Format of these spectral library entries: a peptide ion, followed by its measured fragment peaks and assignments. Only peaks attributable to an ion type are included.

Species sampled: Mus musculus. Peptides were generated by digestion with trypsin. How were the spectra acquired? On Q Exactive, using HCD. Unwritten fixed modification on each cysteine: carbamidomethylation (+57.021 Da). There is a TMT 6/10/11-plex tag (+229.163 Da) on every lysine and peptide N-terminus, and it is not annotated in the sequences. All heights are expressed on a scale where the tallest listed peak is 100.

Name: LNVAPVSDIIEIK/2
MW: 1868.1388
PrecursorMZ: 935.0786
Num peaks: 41
169.097 2 AP internal
169.134 6 PV-CO internal
186.124 2 NV-CO internal
197.129 5 PV internal
214.119 2 NV internal
230.170 100 whole tag
243.134 2 IE internal
284.160 3 PVS internal
315.259 23 a(1)
316.151 2 SDI internal
343.254 39 b(1)
359.249 2 y(1)-NH3
376.276 49 y(1)
399.187 15 PVSD internal
429.302 12 a(2)
457.297 89 b(2)
489.360 37 y(2)
512.272 6 PVSDI internal
528.371 48 a(3)
556.366 60 b(3)
599.408 8 a(4)
600.397 5 y(3)-H2O
610.376 2 b(4)-NH3
618.402 23 y(3)
625.355 3 PVSDII internal
627.403 59 b(4)
724.456 3 b(5)
731.486 10 y(4)
795.528 2 a(6)
823.524 5 b(6)
844.571 13 y(5)
910.558 2 b(7)
926.569 3 precursor-NH3++
959.598 3 y(6)
1025.583 15 b(8)
1046.630 5 y(7)
1138.668 4 b(9)
1242.751 16 y(9)
1251.754 2 b(10)
1313.790 6 y(10)
1380.795 4 b(11)
Confidence: 0.99

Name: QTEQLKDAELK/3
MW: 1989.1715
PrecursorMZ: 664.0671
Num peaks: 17
101.072 10 imm(Q)
102.056 6 imm(E)
230.171 100 whole tag
330.234 10 a(1)
358.230 18 b(1)
376.276 30 y(1)
489.361 17 y(2)
588.319 11 b(3)
593.865 6 b(6)++
651.377 19 b(7)++
651.879 24 b(7)++ isotope
689.440 24 y(4)
751.413 6 b(9)++
751.918 7 b(9)++ isotope
804.468 8 y(5)
816.979 6 y(10)++
817.484 8 y(10)++ isotope
Confidence: 0.99